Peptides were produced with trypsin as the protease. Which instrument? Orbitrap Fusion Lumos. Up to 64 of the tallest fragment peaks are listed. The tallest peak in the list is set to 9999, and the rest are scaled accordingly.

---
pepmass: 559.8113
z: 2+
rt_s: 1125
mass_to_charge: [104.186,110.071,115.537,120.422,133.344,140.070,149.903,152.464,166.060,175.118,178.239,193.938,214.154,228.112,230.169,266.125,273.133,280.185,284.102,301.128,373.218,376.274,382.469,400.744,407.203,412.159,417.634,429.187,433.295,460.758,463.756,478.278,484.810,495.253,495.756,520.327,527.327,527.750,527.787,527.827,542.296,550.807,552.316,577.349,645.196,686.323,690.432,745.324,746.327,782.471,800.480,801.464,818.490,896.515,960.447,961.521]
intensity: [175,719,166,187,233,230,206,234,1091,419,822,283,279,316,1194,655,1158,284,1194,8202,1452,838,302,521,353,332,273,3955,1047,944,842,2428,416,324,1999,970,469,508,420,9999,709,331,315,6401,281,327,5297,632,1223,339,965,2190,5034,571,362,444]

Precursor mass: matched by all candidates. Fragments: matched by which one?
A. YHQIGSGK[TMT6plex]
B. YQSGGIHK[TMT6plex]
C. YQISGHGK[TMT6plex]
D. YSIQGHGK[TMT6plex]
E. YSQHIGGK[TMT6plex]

It's A: YHQIGSGK[TMT6plex].

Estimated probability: 0.99
Explained peaks: 110.071: H immonium, 230.169: whole tag, 266.125: HQ internal, 273.133: a2, 301.128: b2, 376.274: y1, 400.744: y6-H2O^2+, 412.159: b3-NH3, 429.187: b3, 433.295: y2, 478.278: y7^2+, 520.327: y3, 550.807: precursor-H2O^2+, 577.349: y4, 686.323: b6, 690.432: y5, 800.480: y6-H2O, 801.464: y6-NH3, 818.490: y6